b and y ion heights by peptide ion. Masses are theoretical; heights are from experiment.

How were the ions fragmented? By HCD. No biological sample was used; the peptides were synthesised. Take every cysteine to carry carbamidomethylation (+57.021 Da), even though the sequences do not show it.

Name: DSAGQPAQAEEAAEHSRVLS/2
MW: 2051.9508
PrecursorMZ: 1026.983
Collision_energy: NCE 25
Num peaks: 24
203.066 4 b2
331.125 9 b4
459.183 19 b5
474.303 4 y4
561.336 11 y5
627.273 5 b7
698.394 14 y6
755.332 8 b8
797.895 100 y15^2
826.369 7 b9
827.437 12 y7
868.385 7 b17^2
890.435 17 y17^2
898.474 9 y8
917.919 21 b18^2
925.953 16 y18^2
955.412 5 b10
969.469 41 y19^2
974.461 54 b19^2
1098.554 8 y10
1227.596 9 y11
1298.634 14 y12
1426.692 5 y13
1594.782 11 y15

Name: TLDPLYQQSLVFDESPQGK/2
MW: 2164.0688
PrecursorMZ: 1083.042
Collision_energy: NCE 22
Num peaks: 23
204.134 4 y2
330.166 4 b3
429.246 18 y4
516.278 14 y5
540.303 11 b5
645.320 7 y6
703.366 25 b6
760.347 14 y7
831.425 11 b7
907.416 32 y8
918.462 100 y16^2
959.483 11 b8
975.976 36 y17^2
1006.484 18 y9
1046.515 4 b9
1119.568 7 y10
1159.599 7 b10
1206.600 14 y11
1258.668 14 b11
1334.659 11 y12
1405.736 4 b12
1462.717 18 y13
1625.781 7 y14

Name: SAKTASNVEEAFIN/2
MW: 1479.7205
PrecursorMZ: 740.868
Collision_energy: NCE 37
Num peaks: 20
133.061 100 y1
159.076 10 b2
246.145 71 y2
287.171 11 b3
330.669 8 b7^2
380.203 31 b8^2
388.219 17 b4
393.213 6 y3
444.725 34 b9^2
459.256 24 b5
509.246 18 b10^2
544.765 2 b11^2
546.288 13 b6
660.331 52 b7
697.352 2 y13^2
759.400 52 b8
888.442 31 b9
1017.485 25 b10
1088.522 39 b11
1235.590 11 b12

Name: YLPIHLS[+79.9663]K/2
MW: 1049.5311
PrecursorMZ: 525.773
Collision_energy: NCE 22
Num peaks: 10
147.113 1 y1
277.155 81 b2
374.207 1 b3
387.699 46 y6^2
444.241 1 y7^2
487.292 1 b4
564.254 3 y4
737.434 1 b6
774.391 100 y6
887.475 2 y7

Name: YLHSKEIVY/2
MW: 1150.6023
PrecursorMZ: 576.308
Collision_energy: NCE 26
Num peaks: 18
182.081 35 y1
277.155 10 b2
281.150 32 y2
379.695 2 b6^2
414.214 22 b3
436.237 21 b7^2
438.235 100 y7^2
485.771 82 b8^2
494.777 16 y8^2
501.246 4 b4
629.341 4 b5
651.371 4 y5
738.403 20 y6
758.383 15 b6
871.467 44 b7
875.462 28 y7
970.536 25 b8
988.546 1 y8

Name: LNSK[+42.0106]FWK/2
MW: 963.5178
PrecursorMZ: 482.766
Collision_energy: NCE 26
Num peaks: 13
147.113 18 y1
228.134 33 b2
315.166 4 b3
333.192 18 y2
369.203 3 y5^2
426.224 4 y6^2
480.261 20 y3
485.272 1 b4
632.340 2 b5
650.366 13 y4
737.398 100 y5
818.420 2 b6
851.441 77 y6

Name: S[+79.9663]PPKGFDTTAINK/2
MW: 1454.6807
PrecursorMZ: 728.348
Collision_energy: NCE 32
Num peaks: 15
147.113 27 y1
261.156 100 y2
374.240 26 y3
445.277 14 y4
546.325 7 y5
547.796 6 y10^2
596.322 30 y11^2
644.848 78 y12^2
647.372 19 y6
762.399 12 y7
909.468 13 y8
966.489 80 y9
1082.455 7 b10
1094.584 36 y10
1191.637 42 y11

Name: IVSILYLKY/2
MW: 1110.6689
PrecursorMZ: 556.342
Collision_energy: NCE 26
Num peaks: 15
182.081 7 y1
213.160 42 b2
300.192 7 b3
310.176 10 y2
413.276 4 b4
423.260 5 y3
465.805 1 b8^2
526.360 2 b5
586.324 12 y4
689.423 4 b6
699.408 16 y5
802.507 2 b7
812.492 7 y6
899.524 100 y7
998.592 11 y8

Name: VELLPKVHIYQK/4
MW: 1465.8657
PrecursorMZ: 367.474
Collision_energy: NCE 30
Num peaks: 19
147.113 14 y1
229.118 15 b2
275.171 7 y2
338.203 13 y8^3
342.202 6 b3
344.692 5 y5^2
375.897 2 y9^3
394.227 5 y6^2
438.235 27 y3
458.274 16 y7^2
458.784 9 b8^2
506.801 100 y8^2
551.319 15 y4
563.343 15 y9^2
688.378 19 y5
787.446 27 y6
915.541 11 y7
916.561 6 b8
1012.594 3 y8

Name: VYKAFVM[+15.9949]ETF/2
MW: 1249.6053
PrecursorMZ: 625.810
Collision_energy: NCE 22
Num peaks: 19
166.086 87 y1
263.139 39 b2
267.134 91 y2
391.234 17 b3
396.177 21 y3
428.225 5 b7^2
462.271 23 b4
492.747 32 b8^2
543.270 83 b9^2
609.340 55 b5
642.280 32 y5
708.408 89 b6
789.349 14 y6
855.443 60 b7
860.386 29 y7
984.486 100 b8
988.481 82 y8
1085.534 56 b9
1151.544 19 y9